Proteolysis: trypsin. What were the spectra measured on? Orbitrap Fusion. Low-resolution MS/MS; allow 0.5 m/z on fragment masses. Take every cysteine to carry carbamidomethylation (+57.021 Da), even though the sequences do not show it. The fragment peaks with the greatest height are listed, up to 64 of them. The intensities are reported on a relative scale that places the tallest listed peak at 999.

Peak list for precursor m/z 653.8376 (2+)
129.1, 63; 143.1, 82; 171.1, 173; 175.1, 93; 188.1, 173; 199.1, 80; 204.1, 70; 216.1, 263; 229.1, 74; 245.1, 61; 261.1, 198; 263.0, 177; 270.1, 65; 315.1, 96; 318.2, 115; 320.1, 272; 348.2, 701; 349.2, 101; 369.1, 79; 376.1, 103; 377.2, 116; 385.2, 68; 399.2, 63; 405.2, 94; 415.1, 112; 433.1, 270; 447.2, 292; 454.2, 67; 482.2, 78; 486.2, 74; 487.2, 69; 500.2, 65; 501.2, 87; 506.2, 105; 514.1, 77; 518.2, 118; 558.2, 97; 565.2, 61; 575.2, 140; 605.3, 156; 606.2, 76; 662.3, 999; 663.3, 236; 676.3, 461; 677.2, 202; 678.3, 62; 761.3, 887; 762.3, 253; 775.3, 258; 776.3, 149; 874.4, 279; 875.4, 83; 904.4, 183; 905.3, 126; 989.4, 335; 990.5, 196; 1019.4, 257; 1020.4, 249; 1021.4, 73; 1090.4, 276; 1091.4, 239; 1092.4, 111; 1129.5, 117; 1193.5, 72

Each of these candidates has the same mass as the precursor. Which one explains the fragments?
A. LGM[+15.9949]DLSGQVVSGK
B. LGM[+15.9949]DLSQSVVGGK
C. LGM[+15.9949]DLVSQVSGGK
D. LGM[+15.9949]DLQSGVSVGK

Best fit: C
Matching b and y ions: 8 for A, 9 for B, 13 for C and 8 for D.

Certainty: 99%
Identified fragments:
m/z 204.1: y2 +GK
m/z 261.1: y3 +G
m/z 348.2: y4 +S
m/z 447.2: y5 +V
m/z 575.2: y6 +Q
m/z 662.3: y7 +S
m/z 761.3: y8 +V
m/z 874.4: y9 +L
m/z 989.4: y10 +D
m/z 1193.5: y12 +GM[+15.9949]
m/z 171.1: b2 +LG
m/z 318.2: b3 +M[+15.9949]
m/z 433.1: b4 +D
m/z 129.1: y1-H2O
m/z 558.2: y6-NH3
m/z 486.2: y10-H2O^2+
m/z 415.1: b4-H2O
m/z 143.1: a2
m/z 405.2: a4
m/z 518.2: a5
m/z 663.3: y7 13C
m/z 762.3: y8 13C
m/z 875.4: y9 13C
m/z 990.5: y10 13C